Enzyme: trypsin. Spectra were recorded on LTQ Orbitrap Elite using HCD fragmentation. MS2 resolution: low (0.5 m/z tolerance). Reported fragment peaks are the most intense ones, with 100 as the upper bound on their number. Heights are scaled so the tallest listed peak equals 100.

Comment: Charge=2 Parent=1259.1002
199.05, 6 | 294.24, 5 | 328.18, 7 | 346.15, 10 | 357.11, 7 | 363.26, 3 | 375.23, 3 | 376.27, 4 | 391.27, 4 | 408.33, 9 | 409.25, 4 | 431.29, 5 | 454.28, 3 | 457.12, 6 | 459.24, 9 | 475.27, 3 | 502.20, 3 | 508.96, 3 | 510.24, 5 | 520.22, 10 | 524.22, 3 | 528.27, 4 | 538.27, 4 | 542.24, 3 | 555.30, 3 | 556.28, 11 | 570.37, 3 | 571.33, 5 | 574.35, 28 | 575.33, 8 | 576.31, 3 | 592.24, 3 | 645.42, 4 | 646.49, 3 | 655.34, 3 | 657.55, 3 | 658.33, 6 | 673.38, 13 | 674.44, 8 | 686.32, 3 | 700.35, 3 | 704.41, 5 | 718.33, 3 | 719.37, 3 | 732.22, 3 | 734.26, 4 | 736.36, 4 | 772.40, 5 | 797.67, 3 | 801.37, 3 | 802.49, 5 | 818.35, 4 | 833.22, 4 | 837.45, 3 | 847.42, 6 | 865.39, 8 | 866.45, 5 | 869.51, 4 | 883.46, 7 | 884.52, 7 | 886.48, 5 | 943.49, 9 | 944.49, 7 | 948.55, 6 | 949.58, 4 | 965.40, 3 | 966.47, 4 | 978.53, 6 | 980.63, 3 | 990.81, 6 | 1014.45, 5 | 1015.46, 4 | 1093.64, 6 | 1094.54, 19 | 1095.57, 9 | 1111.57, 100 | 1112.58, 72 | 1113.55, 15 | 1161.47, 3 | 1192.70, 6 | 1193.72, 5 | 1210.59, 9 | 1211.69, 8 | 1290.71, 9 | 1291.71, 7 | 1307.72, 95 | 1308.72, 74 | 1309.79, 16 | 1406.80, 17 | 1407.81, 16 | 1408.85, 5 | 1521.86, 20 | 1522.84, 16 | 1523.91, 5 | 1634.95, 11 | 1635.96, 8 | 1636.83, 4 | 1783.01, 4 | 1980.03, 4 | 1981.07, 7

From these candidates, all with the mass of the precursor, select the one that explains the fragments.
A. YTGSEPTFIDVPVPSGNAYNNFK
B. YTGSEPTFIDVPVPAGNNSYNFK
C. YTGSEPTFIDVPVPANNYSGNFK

Selected: B, YTGSEPTFIDVPVPAGNNSYNFK. Ion types: b and y; matched: 16 for A, 21 for B and 17 for C.

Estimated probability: 99%
Ion assignments:
408.33: y3
409.25: b4
510.24: a5
520.22: b5-H2O
538.27: b5
571.33: y4
658.33: y5
718.33: b7-H2O
736.36: b7
772.40: y6
865.39: b8-H2O
869.51: y7-NH3
883.46: b8
886.48: y7
943.49: y8
978.53: b9-H2O
1014.45: y9
1015.46: y9 isotope
1094.54: y10-NH3 or b10-NH3
1111.57: y10 or b10
1210.59: y11 or b11
1290.71: y12-NH3
1291.71: y12-NH3 isotope
1307.72: y12
1308.72: y12 isotope
1406.80: y13 or b13
1521.86: y14
1522.84: y14 isotope
1634.95: y15
1635.96: y15 isotope
1980.03: y18